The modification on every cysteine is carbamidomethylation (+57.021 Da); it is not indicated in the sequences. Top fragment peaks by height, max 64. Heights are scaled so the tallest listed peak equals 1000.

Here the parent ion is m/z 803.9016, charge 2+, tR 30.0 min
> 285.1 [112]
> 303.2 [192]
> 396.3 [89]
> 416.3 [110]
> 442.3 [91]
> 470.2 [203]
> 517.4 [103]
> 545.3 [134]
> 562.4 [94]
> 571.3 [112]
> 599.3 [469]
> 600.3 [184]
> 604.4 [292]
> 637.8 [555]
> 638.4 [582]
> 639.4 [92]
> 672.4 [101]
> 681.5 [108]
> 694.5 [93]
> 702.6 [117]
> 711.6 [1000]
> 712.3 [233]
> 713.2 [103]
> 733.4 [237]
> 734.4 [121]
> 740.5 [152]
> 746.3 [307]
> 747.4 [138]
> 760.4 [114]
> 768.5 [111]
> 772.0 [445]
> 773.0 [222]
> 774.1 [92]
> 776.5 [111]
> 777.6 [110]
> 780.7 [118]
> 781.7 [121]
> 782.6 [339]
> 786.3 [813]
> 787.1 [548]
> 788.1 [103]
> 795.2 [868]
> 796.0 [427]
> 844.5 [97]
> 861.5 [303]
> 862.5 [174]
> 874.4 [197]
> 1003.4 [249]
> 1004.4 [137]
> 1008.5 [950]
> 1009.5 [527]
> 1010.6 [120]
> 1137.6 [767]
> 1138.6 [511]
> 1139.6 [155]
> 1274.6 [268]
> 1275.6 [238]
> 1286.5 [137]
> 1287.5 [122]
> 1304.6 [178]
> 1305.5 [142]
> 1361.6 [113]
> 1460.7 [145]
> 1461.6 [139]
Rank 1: GQFHEFQESTIGVK [near certain]
Calculated mass: 1605.7787 Da
Intensity explained: 64%
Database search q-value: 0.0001
Precursor neutral mass: 1605.789 Da
Peaks accounted for: 285.1 is y3-H2O | 303.2 is y3 | 416.3 is y4 | 442.3 is a4 | 470.2 is b4 | 517.4 is y5 | 571.3 is a5 | 599.3 is b5 | 600.3 is b5 M+1 | 604.4 is y6 | 637.8 is y11^2+ | 681.5 is b12^2+ | 711.6 is y12^2+ | 733.4 is y7 | 734.4 is y7 M+1 | 746.3 is b6 | 747.4 is b6 M+1 | 795.2 is p-H2O^2+ | 844.5 is y8-NH3 | 861.5 is y8 | 862.5 is y8 M+1 | 874.4 is b7 | 1003.4 is b8 | 1004.4 is b8 M+1 | 1008.5 is y9 | 1009.5 is y9 M+1 | 1137.6 is y10 | 1138.6 is y10 M+1 | 1274.6 is y11 | 1275.6 is y11 M+1 | 1286.5 is b11-H2O | 1304.6 is b11 | 1305.5 is b11 M+1 | 1361.6 is b12 | 1460.7 is b13 | 1461.6 is b13 M+1

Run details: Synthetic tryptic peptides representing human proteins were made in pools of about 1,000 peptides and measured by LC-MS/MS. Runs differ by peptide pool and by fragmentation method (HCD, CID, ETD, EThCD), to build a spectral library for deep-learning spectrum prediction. Sample details: run type: standard; material: synthetic tryptic peptide pool. MS/MS on Orbitrap Fusion ETD, fragmentation by CID. MS2 resolution: low (0.5 m/z tolerance). These are synthetic peptides, not a digest.